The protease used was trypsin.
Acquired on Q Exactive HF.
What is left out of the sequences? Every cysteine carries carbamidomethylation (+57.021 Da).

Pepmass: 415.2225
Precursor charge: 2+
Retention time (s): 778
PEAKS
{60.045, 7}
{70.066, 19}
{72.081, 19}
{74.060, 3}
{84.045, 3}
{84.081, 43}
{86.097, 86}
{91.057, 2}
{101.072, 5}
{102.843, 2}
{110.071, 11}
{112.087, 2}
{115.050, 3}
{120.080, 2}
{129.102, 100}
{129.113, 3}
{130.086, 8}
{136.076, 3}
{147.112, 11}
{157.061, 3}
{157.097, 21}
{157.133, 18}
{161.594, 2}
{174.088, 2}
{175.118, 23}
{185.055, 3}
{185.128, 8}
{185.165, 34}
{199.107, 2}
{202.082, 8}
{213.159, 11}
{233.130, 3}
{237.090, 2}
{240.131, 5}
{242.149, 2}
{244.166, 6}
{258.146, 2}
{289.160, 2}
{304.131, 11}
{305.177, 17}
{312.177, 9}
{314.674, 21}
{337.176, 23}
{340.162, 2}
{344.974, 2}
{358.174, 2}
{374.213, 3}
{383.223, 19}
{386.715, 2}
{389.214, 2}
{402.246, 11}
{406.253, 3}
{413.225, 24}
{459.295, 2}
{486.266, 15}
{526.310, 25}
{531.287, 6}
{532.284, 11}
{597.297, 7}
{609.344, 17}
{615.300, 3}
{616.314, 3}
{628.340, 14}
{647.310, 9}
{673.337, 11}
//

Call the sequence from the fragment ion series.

The neutral mass is 828.430 Da for the 2+ precursor at m/z 415.2225.

For the y series, read from the C-terminus and start from water plus a proton (19.018):
y1 175.118: +156.100 = R
y2 312.177: +137.059 = H
y3 413.225: +101.048 = T
y4 526.310: +113.085 = L/I
y5 673.337: +147.027 = M(+15.99)
Last y ion to whole peptide (MH+): 156.10 = possibly R, or G + V

b ladder, starting at 1.007 for a proton, read from the N-terminus:
b 157.097: +156.090 = possibly R, or G + V
b 304.131: +147.034 = M(+15.99)

Combined: [156.090 Da]M[Oxidation]LTHR. These steps give only the mass of each gap. Mass does not tell L from I, so L stands for either.

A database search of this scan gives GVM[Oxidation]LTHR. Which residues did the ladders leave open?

156.090: GV, 156.090 by calculation
Whole peptide: calculated 828.428 Da, measured 828.430.

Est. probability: 0.99
Fragment assignments: 175.12 is y1; 312.18 is y2; 413.23 is y3; 526.31 is y4; 673.34 is y5; 337.18 is y5++; 386.72 is y6++; 157.10 is b2; 304.13 is b3; 609.34 is y5-CH4SO; 305.18 is y5-CH4SO++; 240.13 is b3-CH4SO; 129.10 is a2; 383.22 is precursor-CH4SO++; 72.08 is Imm-V; 74.06 is Imm-T; 86.10 is Imm-L/I; 110.07 is Imm-H; 112.09 is Imm-R-NH3; 129.11 is Imm-R